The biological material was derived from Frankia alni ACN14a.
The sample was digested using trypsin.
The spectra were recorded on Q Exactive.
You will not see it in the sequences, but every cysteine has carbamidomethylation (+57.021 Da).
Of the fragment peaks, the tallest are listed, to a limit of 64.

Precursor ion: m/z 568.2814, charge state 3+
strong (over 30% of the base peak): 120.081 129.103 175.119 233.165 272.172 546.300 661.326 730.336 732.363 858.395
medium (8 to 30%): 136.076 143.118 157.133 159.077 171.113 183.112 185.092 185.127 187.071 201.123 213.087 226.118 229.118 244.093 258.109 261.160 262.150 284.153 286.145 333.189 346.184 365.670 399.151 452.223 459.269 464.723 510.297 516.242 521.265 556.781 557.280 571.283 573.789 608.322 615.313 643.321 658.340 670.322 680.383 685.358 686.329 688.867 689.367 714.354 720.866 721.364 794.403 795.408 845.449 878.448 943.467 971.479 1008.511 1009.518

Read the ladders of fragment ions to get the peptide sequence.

The precursor has m/z 568.2814 and charge 3+, which gives a neutral mass of 1701.822 Da.

Beginning at water plus a proton (19.018), read the y ions from the C-terminus:
y1 175.119: +156.101 = R
y3 346.184: +171.065 = a mass that would fit G + N
y4 459.269: +113.085 = L/I
y5 546.300: +87.031 = S
y6 661.326: +115.026 = D
y7 732.363: +71.037 = A
y8 845.449: +113.086 = L/I
Intact peptide (MH+) less the final y ion: 857.38 = a stretch of undetermined residues

From a start of one proton (1.007), the b ions read from the N-terminal end:
b 516.242: +515.235 = a stretch of undetermined residues
b 615.313: +99.071 = V
b 730.336: +115.023 = D
b 858.395: +128.059 = Q
b 971.479: +113.084 = L/I

From these steps alone: [515.235 Da]VDQLADSL[171.065 Da]R. L stands for leucine or isoleucine, which have the same mass.

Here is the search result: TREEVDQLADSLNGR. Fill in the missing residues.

- TREE: calculated 515.234, observed 515.235
- NG: calculated 171.064, observed 171.065
Total: 1701.828 Da calculated, 1701.822 Da from the precursor.

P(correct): 99%
Matched peaks: internal LA-CO (157.133), internal AD-CO (159.077), y1 (175.119), internal SL-H2O (183.112), internal LA (185.127), internal AD (187.071), internal SL (201.123), internal EV (229.118), internal DQ (244.093), y3 (346.184), b6(2+) (365.670), y4 (459.269), b4 (516.242), y5 (546.300), b5 (615.313), y6-H2O (643.321), y6 (661.326), b12-H2O(2+) (670.322), y7-H2O (714.354), b6 (730.336), y7 (732.363), y8 (845.449), b7 (858.395), b8 (971.479)